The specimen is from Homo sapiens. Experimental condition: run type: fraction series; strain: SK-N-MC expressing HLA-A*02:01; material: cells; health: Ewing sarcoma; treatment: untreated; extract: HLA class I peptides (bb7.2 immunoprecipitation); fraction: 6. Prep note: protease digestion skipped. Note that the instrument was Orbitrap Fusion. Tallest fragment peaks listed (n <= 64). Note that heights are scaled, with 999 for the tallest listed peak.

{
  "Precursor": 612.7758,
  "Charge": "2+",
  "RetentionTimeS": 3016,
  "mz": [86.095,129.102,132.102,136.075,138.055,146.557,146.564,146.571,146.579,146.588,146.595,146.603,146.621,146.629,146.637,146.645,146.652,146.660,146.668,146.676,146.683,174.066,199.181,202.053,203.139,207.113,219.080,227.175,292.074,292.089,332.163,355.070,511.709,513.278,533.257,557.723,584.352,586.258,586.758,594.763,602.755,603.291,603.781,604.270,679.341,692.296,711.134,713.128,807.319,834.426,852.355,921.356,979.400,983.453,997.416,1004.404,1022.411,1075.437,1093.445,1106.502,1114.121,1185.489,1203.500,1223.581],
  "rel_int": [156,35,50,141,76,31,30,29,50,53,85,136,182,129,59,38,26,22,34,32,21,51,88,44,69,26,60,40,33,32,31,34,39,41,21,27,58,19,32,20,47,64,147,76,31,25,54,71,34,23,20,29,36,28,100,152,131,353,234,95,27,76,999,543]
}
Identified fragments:
132.102	y1
203.139	y2
533.257	y5
219.080	b2
332.163	b3
692.296	b7
807.319	b8
921.356	b9
1022.411	b10
1093.445	b11
1004.404	b10-H2O
1075.437	b11-H2O
86.095	immonium L/I
Putative peptide: AM(ox)LGSSEDNTAL
Conf.: 0.99
Elemental formula: C48H81N13O22S
Share of listed intensity explained: 24%
Backbone bonds with an ion: 7 of 11
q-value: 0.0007
Protein match: Sorting nexin-1 (SNX1, Q13596)
Protein positions: 352-363
Taxon: Homo sapiens